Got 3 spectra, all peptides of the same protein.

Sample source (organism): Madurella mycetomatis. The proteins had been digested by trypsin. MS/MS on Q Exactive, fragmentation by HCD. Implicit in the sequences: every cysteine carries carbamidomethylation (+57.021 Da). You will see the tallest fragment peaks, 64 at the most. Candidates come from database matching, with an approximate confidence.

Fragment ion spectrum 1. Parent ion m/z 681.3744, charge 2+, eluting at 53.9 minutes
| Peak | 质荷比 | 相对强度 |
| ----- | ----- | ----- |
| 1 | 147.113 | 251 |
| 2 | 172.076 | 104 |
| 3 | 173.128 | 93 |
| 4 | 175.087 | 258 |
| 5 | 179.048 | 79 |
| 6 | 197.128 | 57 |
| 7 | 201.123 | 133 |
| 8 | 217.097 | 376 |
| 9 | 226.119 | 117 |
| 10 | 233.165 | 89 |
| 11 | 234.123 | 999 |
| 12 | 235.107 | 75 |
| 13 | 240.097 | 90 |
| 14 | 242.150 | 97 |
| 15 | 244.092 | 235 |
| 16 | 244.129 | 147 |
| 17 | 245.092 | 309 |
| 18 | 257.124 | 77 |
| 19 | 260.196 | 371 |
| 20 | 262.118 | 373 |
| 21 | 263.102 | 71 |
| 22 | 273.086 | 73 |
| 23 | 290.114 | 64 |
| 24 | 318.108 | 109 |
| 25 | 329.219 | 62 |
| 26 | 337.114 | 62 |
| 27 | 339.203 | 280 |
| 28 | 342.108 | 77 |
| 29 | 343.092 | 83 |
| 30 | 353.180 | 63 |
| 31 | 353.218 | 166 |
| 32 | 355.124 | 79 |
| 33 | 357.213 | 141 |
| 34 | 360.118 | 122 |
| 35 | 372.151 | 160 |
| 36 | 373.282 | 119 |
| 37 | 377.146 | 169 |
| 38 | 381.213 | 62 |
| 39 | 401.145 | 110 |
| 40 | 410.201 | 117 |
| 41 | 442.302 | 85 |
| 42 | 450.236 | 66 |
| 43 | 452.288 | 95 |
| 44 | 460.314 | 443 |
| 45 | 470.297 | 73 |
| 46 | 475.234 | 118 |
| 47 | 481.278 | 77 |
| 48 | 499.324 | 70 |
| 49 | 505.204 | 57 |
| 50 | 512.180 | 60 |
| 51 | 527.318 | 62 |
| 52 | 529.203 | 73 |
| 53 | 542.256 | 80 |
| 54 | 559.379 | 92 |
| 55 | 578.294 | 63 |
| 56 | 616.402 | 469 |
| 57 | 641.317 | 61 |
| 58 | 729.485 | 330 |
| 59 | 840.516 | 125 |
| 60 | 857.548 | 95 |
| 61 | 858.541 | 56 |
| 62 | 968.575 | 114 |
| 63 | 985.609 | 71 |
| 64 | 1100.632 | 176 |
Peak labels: y1 at 147.113, int SI-CO at 173.128, int SI at 201.123, int GVS-H2O at 226.119, a2 at 234.123, int FD-CO at 235.107, int QL at 242.150, int DQ at 244.092, int GVS at 244.129, b2-NH3 at 245.092, int QQ at 257.124, y2 at 260.196, b2 at 262.118, int FD at 263.102, int LGVS at 357.213, b3-NH3 at 360.118, int DQQ at 372.151, y3 at 373.282, b3 at 377.146, y4-H2O at 442.302, y4 at 460.314, b4 at 505.204, y5 at 559.379, y6 at 616.402, y7 at 729.485, y8-NH3 at 840.516, y8 at 857.548, y9-NH3 at 968.575, y9 at 985.609, y10 at 1100.632
Top hit: NFDQQLGVSIIK 99%

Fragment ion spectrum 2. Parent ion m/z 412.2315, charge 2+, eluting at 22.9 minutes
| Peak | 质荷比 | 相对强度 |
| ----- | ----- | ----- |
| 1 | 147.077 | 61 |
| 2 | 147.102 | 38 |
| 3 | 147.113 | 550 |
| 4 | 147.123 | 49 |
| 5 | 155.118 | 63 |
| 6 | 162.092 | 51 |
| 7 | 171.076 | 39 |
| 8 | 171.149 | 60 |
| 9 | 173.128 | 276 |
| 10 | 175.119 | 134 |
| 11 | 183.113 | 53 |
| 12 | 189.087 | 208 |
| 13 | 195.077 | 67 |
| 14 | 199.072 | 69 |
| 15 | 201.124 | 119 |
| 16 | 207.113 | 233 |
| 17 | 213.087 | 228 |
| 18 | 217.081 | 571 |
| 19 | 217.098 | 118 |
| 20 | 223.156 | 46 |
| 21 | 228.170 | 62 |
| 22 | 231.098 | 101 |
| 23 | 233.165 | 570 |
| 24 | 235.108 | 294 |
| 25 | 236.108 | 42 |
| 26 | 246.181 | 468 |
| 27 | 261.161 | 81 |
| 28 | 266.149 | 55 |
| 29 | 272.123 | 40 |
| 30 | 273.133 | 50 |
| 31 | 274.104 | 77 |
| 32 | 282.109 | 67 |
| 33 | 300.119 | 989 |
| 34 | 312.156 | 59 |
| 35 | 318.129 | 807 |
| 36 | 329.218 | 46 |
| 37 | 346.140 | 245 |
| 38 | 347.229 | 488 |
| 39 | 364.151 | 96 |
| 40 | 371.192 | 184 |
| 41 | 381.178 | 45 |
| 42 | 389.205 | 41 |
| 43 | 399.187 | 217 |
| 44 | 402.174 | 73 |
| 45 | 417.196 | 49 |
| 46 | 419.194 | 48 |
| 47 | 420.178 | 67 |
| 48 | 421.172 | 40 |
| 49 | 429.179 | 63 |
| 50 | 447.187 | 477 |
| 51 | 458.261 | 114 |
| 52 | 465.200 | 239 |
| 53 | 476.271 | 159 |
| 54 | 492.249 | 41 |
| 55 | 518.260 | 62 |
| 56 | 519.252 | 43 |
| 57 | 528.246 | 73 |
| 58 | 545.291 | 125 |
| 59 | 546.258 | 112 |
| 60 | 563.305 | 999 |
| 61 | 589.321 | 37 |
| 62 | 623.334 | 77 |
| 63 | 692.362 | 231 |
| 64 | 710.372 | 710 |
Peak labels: y1 at 147.113, y2-H2O at 228.170, a2 at 233.165, y2 at 246.181, b2 at 261.161, int SET-H2O at 300.119, int SET at 318.129, y3-H2O at 329.218, int FSE-H2O at 346.140, y3 at 347.229, int FSE at 364.151, int SETV at 417.196, y4-H2O at 458.261, int FSET at 465.200, y4 at 476.271, y5-H2O at 545.291, y5 at 563.305, y6-H2O at 692.362, y6 at 710.372
Top hit: IFSETVK 99%

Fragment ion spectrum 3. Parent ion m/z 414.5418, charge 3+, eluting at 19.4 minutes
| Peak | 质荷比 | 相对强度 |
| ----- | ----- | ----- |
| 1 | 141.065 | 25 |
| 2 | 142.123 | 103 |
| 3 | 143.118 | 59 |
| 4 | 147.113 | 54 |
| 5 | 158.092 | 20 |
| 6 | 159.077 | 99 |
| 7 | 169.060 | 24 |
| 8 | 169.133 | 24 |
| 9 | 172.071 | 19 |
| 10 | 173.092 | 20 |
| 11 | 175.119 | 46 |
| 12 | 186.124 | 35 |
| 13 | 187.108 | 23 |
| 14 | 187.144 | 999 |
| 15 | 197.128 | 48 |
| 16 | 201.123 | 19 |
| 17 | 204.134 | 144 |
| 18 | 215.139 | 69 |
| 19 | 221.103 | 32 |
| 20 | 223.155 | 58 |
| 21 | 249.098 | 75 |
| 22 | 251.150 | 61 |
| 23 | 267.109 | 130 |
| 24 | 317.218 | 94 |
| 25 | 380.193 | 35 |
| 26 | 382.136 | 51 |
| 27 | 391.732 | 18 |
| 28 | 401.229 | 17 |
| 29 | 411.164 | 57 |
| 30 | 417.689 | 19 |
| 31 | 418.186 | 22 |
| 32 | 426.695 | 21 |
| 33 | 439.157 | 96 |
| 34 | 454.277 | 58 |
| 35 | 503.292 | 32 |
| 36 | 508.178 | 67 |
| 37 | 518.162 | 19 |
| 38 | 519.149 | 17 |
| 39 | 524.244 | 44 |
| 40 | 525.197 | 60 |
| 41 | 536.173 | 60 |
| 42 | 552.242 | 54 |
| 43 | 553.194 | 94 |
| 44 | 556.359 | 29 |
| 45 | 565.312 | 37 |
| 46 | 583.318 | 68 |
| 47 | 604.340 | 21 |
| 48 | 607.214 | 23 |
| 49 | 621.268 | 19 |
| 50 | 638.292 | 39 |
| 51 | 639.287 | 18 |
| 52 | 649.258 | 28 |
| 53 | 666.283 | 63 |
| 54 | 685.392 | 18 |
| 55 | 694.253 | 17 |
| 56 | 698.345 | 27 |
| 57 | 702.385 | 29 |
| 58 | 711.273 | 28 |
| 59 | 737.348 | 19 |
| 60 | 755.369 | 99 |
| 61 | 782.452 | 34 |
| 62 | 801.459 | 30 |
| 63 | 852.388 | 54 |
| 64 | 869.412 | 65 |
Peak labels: int SA-H2O at 141.065, y1 at 147.113, int SA at 159.077, int NG at 172.071, y2-H2O at 186.124, y2-NH3 at 187.108, a2 at 187.144, b2-H2O at 197.128, int IS at 201.123, y2 at 204.134, b2 at 215.139, int HI-CO at 223.155, int EH-H2O at 249.098, int HI at 251.150, int EH at 267.109, y3 at 317.218, int EHI at 380.193, int DEH at 382.136, y8-NH3++ at 426.695, int GDEH at 439.157, y4 at 454.277, y5-H2O at 565.312, y5 at 583.318, y6 at 698.345, y7 at 755.369, y8-NH3 at 852.388, y8 at 869.412
Top hit: TISANGDEHIGK 99%

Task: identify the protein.
Heat shock protein 60 (MMYC01_201385, A0A175WCI9).

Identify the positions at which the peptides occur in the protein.
IFSETVK (125-131), TISANGDEHIGK (175-186), NFDQQLGVSIIK (461-472).

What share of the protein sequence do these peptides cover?
They account for 31 of the protein's 581 residues (5%).